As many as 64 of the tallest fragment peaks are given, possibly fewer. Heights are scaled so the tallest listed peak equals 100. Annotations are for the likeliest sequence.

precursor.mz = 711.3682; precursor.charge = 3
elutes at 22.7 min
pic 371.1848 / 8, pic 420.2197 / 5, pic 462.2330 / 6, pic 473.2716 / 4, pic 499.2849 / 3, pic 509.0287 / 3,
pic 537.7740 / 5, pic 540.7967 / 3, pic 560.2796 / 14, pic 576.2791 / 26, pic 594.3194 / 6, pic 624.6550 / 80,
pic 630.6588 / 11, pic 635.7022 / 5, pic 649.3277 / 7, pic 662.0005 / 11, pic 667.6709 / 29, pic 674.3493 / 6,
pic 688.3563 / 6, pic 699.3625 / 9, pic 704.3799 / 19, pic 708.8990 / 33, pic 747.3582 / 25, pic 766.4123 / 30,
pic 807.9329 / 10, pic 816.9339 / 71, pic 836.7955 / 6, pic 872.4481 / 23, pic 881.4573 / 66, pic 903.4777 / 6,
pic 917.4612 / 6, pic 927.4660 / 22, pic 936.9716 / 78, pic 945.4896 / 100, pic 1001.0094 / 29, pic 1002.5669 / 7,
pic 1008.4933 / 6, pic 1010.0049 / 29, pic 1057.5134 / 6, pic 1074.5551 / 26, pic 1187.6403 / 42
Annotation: 462.2330 y4, 576.2791 y5 +N, 704.3799 y6 +K, 1074.5551 y9 +EQL, 537.7740 y9²⁺, 1187.6403 y10 +I, 594.3194 y10²⁺, 708.8990 y12²⁺ +TK, 766.4123 y13²⁺ +D, 816.9339 y14²⁺ +T, 881.4573 y15²⁺ +E, 945.4896 y16²⁺ +Q, 630.6588 y16³⁺, 1010.0049 y17²⁺ +E, 1057.5134 y9-NH3, 807.9329 y14-H2O²⁺, 872.4481 y15-H2O²⁺, 936.9716 y16-NH3²⁺, 1001.0094 y17-H2O²⁺, 649.3277 b11-H2O²⁺, 927.4660 b16-NH3²⁺
Peptide candidates:
#1 LEQETDTKIEQLKNEASR 99%
Modified residues: none
Formula: C88H150N26O35
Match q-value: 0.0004
Neutral mass: 2131.083 Da
Residues whose order the peaks leave open: T7-K8, E10-L12, E15-R18

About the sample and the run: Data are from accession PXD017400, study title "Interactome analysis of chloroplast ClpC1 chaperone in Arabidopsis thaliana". The origin of the sample is Arabidopsis thaliana. Sample details: material: rosette leaf, StrepTactin affinity eluate. Proteins were digested with trypsin. Measured on Q Exactive.